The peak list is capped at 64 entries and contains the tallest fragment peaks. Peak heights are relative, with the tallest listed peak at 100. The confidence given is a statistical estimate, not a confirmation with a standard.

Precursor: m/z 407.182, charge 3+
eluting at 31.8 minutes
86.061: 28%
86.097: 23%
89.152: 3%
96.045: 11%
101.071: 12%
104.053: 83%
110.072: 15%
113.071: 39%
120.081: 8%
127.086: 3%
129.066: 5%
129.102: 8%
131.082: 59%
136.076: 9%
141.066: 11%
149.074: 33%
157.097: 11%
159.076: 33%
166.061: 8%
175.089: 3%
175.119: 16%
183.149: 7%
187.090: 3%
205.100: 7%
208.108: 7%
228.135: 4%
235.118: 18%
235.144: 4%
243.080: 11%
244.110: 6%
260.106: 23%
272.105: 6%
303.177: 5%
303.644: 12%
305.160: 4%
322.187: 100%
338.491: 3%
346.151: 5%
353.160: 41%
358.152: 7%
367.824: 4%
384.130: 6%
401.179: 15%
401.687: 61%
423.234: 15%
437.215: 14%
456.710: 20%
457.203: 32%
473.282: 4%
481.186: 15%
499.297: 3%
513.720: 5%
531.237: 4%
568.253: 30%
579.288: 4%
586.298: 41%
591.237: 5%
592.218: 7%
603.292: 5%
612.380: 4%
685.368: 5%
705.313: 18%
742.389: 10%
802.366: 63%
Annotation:
175.119: y1 +R
322.187: y2 +F
437.215: y3 +D
568.253: y4 +M
705.313: y5 +H
353.160: y5^2
802.366: y6 +P
401.687: y6^2
531.237: y8^2 +MQ
159.076: b2 +GT
305.160: y2-NH3
456.710: y7-H2O^2
457.203: y7-NH3^2
141.066: b2-H2O
272.105: b3-H2O
131.082: a2
401.179: p-H2O^3
235.118: internal-PH
260.106: internal-MQ
384.130: internal-HMD
481.186: internal-PHMD
101.071: Imm-Q
104.053: Imm-M
110.072: Imm-H
120.081: Imm-F
Candidates:
* GTMQPHMDFR (confidence 99%)
Chemical formula: C51H78N16O15S2 | Monoisotopic mass: 1218.5274 Da | Cleavages seen: 7 of 9 | From protein: Aconitase (Pden_4567, A1BAT6) | Residues: 577-586 | Species: Paracoccus denitrificans | Precursor neutral mass: 1218.524 Da | Order not shown by the fragments: G1-T2, M3-Q4
Likely interfering peptide: AGVYTFR/2 at m/z 407.22, with b2 129.066, b3 228.135, y3 423.234, y4 586.298, y5 685.368, y6 742.389

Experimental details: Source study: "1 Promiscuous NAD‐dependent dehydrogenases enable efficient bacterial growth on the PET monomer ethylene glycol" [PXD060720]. Species of origin: Paracoccus denitrificans SD1. The sample: material: cells. The enzyme used for digestion was trypsin. Peptides were fragmented with HCD and the spectra were recorded on Orbitrap Exploris 480.